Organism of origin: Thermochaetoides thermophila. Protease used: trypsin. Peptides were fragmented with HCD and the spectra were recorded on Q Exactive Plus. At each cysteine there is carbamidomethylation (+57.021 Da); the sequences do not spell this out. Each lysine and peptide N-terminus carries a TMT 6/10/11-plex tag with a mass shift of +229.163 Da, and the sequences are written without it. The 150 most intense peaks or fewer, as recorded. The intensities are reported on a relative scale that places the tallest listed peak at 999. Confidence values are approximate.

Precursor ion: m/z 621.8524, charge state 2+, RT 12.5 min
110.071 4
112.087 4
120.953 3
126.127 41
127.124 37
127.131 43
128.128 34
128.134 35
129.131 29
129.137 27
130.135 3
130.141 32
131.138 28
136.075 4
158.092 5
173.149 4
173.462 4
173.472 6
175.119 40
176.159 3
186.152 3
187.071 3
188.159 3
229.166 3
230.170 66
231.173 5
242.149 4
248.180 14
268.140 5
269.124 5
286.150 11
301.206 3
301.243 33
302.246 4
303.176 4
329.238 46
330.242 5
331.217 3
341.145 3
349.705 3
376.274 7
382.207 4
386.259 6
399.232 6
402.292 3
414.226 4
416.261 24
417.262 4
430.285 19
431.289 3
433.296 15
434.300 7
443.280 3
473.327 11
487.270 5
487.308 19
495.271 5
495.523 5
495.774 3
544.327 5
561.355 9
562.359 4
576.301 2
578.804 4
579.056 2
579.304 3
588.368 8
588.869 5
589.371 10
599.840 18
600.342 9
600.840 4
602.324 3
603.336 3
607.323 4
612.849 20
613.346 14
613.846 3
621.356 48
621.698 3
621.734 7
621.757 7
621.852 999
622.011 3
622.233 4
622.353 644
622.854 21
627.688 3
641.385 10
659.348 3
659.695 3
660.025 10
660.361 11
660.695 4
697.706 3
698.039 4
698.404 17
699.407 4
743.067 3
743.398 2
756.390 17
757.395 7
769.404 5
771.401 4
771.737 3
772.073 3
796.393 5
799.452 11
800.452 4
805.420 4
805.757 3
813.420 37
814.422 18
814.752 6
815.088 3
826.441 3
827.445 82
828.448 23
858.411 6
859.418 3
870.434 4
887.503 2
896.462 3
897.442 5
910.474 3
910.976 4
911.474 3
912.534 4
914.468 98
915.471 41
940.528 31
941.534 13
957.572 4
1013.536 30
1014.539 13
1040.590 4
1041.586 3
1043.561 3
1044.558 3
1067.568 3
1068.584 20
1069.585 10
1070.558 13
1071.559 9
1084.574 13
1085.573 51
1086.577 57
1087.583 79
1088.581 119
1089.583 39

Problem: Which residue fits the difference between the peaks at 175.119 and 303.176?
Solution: That is a gap of 128.057, so it matches glutamine (Q) (residue mass 128.059).

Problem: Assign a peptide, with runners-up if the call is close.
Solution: VTGPGGELQR
Estimated probability: 99%

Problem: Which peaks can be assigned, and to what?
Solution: 112.087 is imm. R-NH3; 126.127 is reporter; 127.124 is reporter; 127.131 is reporter; 128.128 is reporter; 128.134 is reporter; 129.131 is reporter; 129.137 is reporter; 130.135 is reporter; 130.141 is reporter; 131.138 is reporter; 158.092 is y1-NH3; 175.119 is y1; 187.071 is int GE; 230.170 is tag ion; 231.173 is tag ion 13C; 242.149 is int LQ; 269.124 is int GPGG; 286.150 is y2-NH3; 301.243 is a1; 302.246 is a1 13C; 303.176 is y2; 329.238 is b1; 330.242 is b1 13C; 341.145 is int PGGE; 399.232 is y3-NH3; 402.292 is a2; 416.261 is y3; 417.262 is y3 13C; 430.285 is b2; 431.289 is b2 13C; 487.308 is b3; 602.324 is y5; 612.849 is precursor-H2O++; 613.346 is precursor-H2O++ 13C; 613.846 is precursor-H2O++ 13C2; 621.852 is precursor++; 622.353 is precursor++ 13C; 622.854 is precursor++ 13C2; 641.385 is b5; 659.348 is y6; 698.404 is b6; 699.407 is b6 13C; 796.393 is y8-NH3; 799.452 is a7; 800.452 is a7 13C; 813.420 is y8; 814.422 is y8 13C; 827.445 is b7; 828.448 is b7 13C; 896.462 is y9-H2O; 897.442 is y9-NH3; 912.534 is a8; 914.468 is y9; 915.471 is y9 13C; 940.528 is b8; 941.534 is b8 13C; 1040.590 is a9; 1041.586 is a9 13C; 1068.584 is b9; 1069.585 is b9 13C

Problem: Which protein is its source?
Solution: L-asparaginase-like protein (CTHT_0041660, G0SAB3, Chaetomium thermophilum), residues 378 to 387.

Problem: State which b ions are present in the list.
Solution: b1, b2, b3, b5, b6, b7, b8 and b9.

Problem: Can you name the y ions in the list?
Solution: y1, y2, y3, y5, y6, y8 and y9.

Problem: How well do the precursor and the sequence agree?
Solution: From the calculated m/z, 621.8538, an error of -2.3 ppm follows.